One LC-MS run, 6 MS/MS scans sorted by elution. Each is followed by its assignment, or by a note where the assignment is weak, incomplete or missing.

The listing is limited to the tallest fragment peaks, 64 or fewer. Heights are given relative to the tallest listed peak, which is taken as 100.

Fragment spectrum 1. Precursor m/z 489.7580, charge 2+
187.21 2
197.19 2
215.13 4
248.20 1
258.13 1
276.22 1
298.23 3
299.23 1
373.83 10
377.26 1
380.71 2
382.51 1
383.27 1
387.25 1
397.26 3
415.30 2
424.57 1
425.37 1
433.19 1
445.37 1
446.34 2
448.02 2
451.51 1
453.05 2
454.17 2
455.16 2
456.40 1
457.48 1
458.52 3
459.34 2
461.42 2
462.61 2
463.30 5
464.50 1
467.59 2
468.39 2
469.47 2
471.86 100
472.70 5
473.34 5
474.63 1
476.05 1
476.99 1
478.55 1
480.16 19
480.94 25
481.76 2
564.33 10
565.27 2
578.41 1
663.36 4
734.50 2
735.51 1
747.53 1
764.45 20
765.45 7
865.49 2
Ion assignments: 480.94 precursor-H2O++, 764.45 y7, 564.33 y5, 373.83 y7-H2O++, 765.45 y7 iso1, 463.30 y4, 215.13 b2, 663.36 y6, 397.26 b4-H2O, 298.23 b3-H2O, 415.30 b4, 865.49 y8, 565.27 y5 iso1, 446.34 y4-NH3, 464.50 y4 iso1
Candidate sequences:
1) ITTVTN[Deamidated]NSK, probability 0.55
2) ITTVTNN[Deamidated]SK, probability 0.40

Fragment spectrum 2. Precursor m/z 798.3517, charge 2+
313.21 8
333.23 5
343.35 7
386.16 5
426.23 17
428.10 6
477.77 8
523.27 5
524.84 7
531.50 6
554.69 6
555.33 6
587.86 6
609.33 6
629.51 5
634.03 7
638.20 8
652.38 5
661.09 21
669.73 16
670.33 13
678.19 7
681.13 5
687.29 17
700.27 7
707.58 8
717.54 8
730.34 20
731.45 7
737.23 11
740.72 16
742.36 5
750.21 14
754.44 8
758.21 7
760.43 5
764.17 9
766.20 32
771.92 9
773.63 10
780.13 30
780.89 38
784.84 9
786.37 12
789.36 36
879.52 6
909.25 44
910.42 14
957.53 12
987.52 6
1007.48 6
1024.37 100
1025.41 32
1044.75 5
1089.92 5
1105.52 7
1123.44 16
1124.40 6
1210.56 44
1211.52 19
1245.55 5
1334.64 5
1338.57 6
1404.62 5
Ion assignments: 1024.37 y9, 909.25 y8, 1210.56 y11, 789.36 precursor-H2O++, 1025.41 y9 iso1, 1211.52 y11 iso1, 687.29 b7, 669.73 y12++, 1123.44 y10, 910.42 y8 iso1, 737.23 y6, 1105.52 y10-H2O, 987.52 b10, 609.33 y5, 1124.40 y10 iso1, 555.33 b6-NH3, 1338.57 y12, 333.23 y3, 1245.55 b12-H2O, 1334.64 b13, 386.16 b4, 1404.62 b14-NH3
Candidate sequences:
1) SGIQSVDN[Deamidated]GQM[Oxidation]EASR, probability 0.95
Formula: C61H102N20O28S | Bonds covered: 9 of 14

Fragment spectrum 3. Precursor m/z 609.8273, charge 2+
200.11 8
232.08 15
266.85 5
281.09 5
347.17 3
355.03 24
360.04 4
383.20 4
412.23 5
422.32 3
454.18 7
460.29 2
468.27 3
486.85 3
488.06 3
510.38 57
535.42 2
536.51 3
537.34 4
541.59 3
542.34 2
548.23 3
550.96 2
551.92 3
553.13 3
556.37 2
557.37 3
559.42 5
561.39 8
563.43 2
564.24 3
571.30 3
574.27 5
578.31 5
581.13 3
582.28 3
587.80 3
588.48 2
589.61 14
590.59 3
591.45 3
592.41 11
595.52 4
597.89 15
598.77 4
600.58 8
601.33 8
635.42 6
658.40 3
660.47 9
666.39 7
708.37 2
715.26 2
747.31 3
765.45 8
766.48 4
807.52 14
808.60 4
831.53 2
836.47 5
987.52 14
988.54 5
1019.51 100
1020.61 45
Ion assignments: 1019.51 y9, 510.38 y9++, 1020.61 y9 iso1, 232.08 y2, 987.52 b9, 807.52 y7, 660.47 y6, 561.39 y5, 200.11 b2, 988.54 b9 iso1, 559.42 b5, 412.23 b4, 808.60 y7 iso1, 658.40 b6, 347.17 y3, 460.29 y4
Candidate sequences:
1) AKPDFVTIDGR, probability 0.99
Formula: C54H87N15O17 | Bonds covered: 7 of 10

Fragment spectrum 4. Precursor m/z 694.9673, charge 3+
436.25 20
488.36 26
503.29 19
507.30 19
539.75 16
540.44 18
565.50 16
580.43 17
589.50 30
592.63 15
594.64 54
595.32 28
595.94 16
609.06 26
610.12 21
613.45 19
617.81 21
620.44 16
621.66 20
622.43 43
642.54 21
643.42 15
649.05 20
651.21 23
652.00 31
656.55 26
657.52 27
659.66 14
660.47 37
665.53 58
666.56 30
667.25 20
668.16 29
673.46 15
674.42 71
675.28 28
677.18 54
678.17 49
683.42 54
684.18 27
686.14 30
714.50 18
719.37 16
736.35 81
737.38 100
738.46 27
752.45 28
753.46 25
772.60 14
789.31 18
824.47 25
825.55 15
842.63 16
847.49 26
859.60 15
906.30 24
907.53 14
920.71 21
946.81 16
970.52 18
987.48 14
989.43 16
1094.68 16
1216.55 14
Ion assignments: 736.35 y7, 674.42 b13++, 665.53 b13-H2O++, 622.43 y6, 652.00 y19+++, 589.50 b11++, 824.47 b16++ or b8-H2O, 906.30 y9, 920.71 y18++, 617.81 b12++, 436.25 y4, 507.30 y5, 503.29 b9++, 539.75 y11++, 987.48 b9-H2O
Candidate sequences:
1) ENGHTVGFM[Dioxidation]GDGINDAAAM[Oxidation]K, probability 0.90
Formula: C84H131N25O33S2 | Bonds covered: 9 of 19

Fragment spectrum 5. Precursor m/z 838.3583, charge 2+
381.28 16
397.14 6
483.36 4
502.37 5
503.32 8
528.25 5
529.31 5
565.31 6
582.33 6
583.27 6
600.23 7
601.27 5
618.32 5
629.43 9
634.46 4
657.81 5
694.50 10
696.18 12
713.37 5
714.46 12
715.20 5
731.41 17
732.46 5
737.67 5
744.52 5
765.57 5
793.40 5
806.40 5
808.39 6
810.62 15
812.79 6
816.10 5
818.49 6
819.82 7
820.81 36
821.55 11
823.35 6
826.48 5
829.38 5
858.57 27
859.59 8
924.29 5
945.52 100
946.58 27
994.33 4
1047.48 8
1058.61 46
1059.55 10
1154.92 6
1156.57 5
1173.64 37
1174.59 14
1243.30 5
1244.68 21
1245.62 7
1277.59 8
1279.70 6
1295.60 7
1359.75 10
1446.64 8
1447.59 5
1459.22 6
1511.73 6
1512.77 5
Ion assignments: 945.52 y8, 1058.61 y9, 1173.64 y10, 858.57 y7, 946.58 y8 iso1, 1244.68 y11, 731.41 b7, 381.28 y3, 1174.59 y10 iso1, 714.46 b7-NH3, 1359.75 y12, 1059.55 y9 iso1, 629.43 y5, 503.32 b5, 1277.59 b12-H2O, 859.59 y7 iso1, 1047.48 b10, 1446.64 y13, 600.23 b6-H2O, 1295.60 b12, 1245.62 y11 iso1, 818.49 b8, 1511.73 b14-H2O, 1447.59 y13 iso1, 744.52 y6, 713.37 b7-H2O, 1156.57 y10-NH3, 618.32 b6, 528.25 y4, 732.46 b7 iso1
Candidate sequences:
1) NN[Deamidated]SDADLSNDTFYAK, probability 0.55
2) N[Deamidated]NSDADLSNDTFYAK, probability 0.40

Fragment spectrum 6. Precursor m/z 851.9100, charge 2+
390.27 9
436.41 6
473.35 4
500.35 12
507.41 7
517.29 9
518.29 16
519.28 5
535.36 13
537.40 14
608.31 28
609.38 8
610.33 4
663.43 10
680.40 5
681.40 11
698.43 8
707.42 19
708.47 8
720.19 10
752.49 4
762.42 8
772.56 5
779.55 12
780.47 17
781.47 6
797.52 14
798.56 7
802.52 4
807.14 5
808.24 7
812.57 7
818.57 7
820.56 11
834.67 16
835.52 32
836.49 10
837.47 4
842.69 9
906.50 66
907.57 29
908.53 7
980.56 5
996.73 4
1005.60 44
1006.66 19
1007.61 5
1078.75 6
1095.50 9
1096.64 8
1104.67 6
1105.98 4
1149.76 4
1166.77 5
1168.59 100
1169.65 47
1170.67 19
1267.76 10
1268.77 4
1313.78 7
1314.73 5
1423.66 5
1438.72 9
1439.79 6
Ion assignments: 1168.59 y11, 906.50 y9, 1169.65 y11 iso1, 1005.60 y10, 835.52 y8, 907.57 y9 iso1, 608.31 y6, 707.42 y7, 1006.66 y10 iso1, 780.47 b7-NH3, 518.29 b5-NH3, 537.40 y5, 797.52 b7, 535.36 b5, 779.55 b7-H2O, 681.40 b6-NH3, 720.19 y14++, 836.49 y8 iso1, 1267.76 y12, 1438.72 y14, 517.29 b5-H2O, 1095.50 b10, 390.27 y4, 609.38 y6 iso1, 698.43 b6, 708.47 y7 iso1, 1313.78 b12, 798.56 b7 iso1, 507.41 a5, 1078.75 b10-NH3, 1439.79 y14 iso1, 781.47 b7-NH3 iso1, 436.41 b4, 1314.73 b12 iso1, 680.40 b6-H2O, 1423.66 b14-H2O, 1166.77 b11, 1268.77 y12 iso1, 1149.76 b11-NH3
Candidate sequences:
1) TYGNVYVAQVAM[Oxidation]GADK, probability 0.99
Formula: C74H115N19O25S | Bonds covered: 10 of 15

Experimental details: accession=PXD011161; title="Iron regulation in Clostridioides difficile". organism=Clostridioides difficile 050-P50-2011. Cells lysed by sonication in urea/thiourea/CHAPS buffer, acetone precipitation, SDS-PAGE with lanes cut into 10 slices, in-gel trypsin digestion; nanoLC (self-packed C18, 80 min acetic acid/acetonitrile gradient) on an Orbitrap Elite. Sample conditions: material: cells (cytoplasmic proteome); genotype: wild type; treatment: high iron; dose: 15 µM iron; time: exponential growth phase; medium: Clostridium difficile minimal medium (CDMM). Peptides were generated by digestion with trypsin. The spectra come from LTQ Orbitrap Elite, and fragmentation was by CID. Expect fragment mass errors of up to 0.5 m/z.